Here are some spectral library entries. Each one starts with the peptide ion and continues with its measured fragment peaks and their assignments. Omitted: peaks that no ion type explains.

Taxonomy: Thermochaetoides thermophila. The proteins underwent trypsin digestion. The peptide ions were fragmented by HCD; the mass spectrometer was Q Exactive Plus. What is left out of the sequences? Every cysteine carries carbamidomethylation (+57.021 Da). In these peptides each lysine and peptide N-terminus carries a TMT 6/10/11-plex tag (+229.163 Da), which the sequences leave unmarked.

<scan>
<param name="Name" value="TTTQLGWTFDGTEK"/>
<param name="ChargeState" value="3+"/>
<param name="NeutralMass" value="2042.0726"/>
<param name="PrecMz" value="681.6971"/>
<masses>120.0805 159.0912 230.1696 376.2746 505.3168 533.3115 606.3660 645.3755 661.3696 663.3865 760.4042 774.4546 778.4128 831.4763 907.4688 925.4816 989.5539 1017.5552 1026.5309 1100.5927 1118.6025</masses>
<heights>22 54 25 47 39 11 19 13 65 72 16 44 68 100 11 38 21 17 23 9 11</heights>
<label>"Imm-F" "Imm-W" "whole tag" "y(1)" "y(2)" "b(3)" "y(3)" "y(4)-H2O" "b(4)" "y(4)" "y(5)-H2O" "b(5)" "y(5)" "b(6)" "y(6)-H2O" "y(6)" "a(7)" "b(7)" "y(7)" "b(8)-H2O" "b(8)"</label>
</scan>
How sure: 0.99

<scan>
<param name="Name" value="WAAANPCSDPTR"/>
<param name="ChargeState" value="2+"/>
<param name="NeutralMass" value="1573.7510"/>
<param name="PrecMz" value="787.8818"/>
<masses>175.1185 199.1068 230.1694 356.1909 373.2180 388.2546 416.2479 459.2902 460.1476 471.2179 487.2854 558.3222 629.3593 715.4063 743.4024 778.8747 779.3699 815.3335 832.3603 946.4022 1000.4836 1017.4355 1088.4728 1159.5133 1185.5216 1202.5417</masses>
<heights>13 3 31 10 100 7 14 3 6 2 14 16 18 6 32 3 7 3 11 7 3 10 13 23 3 43</heights>
<label>"y(1)" "internal-PT" "whole tag" "y(3)-NH3" "y(3)" "a(1)" "b(1)" "a(2)" "internal-PCSD" "y(4)-NH3" "b(2)" "b(3)" "b(4)" "a(5)" "b(5)" "parent-H2O^2+" "parent-NH3^2+" "y(7)-NH3" "y(7)" "y(8)" "b(7)" "y(9)" "y(10)" "y(11)" "b(9)-NH3" "b(9)"</label>
</scan>
How sure: 0.99